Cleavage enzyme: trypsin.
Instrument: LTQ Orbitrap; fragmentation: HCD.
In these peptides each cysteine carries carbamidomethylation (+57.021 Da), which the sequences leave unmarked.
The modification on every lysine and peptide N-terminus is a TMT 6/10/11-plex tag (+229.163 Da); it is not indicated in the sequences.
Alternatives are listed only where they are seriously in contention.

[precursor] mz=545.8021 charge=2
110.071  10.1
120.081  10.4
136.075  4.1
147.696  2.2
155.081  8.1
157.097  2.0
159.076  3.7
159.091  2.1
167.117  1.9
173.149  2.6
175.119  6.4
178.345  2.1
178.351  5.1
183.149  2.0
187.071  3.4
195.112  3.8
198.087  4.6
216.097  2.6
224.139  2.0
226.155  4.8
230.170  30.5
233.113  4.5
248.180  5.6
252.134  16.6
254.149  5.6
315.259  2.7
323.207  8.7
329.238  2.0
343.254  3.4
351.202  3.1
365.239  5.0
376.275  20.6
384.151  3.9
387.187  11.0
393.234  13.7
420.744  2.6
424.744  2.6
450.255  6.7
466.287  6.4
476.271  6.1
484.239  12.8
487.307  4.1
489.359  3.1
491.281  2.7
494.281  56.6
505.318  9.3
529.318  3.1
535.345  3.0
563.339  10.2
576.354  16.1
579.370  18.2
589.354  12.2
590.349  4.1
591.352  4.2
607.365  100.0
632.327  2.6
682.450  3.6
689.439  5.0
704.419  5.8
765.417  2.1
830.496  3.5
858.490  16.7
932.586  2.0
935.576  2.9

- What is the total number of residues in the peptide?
  8 amino acid residues.

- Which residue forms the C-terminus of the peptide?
  Aspartate, written D.

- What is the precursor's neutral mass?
  The calculation (m/z − 1.00728) × 2 returns 1089.590 Da.

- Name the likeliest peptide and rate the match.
  - YTLPPGVD (0.95)

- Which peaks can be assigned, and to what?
  607.365 = b3 | 494.281 = b2 | 230.170 = cleaved tag | 579.370 = a3 | 858.490 = b6 | 252.134 = internal PPG | 393.234 = b1 | 484.239 = y5 | 589.354 = b3-H2O | 387.187 = y4 | 155.081 = internal PG | 466.287 = a2 | 476.271 = b2-H2O | 704.419 = b4 | 254.149 = internal PGV | 365.239 = a1 | 233.113 = y2 | 136.075 = Imm-Y | 195.112 = internal PP | 830.496 = a6 | 351.202 = internal PPGV | 157.097 = internal GV | 167.117 = internal PP-CO

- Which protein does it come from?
  Heat shock protein beta-1 (HSPB1, P04792, Homo sapiens), residues 142 to 149 (other genes whose proteins hold it: 1).

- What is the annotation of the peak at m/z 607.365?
  The ion b3 gives the peak at m/z 607.365; it corresponds to the first 3 residues (YTL), charge 1+.

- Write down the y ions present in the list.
  y2, y4 and y5.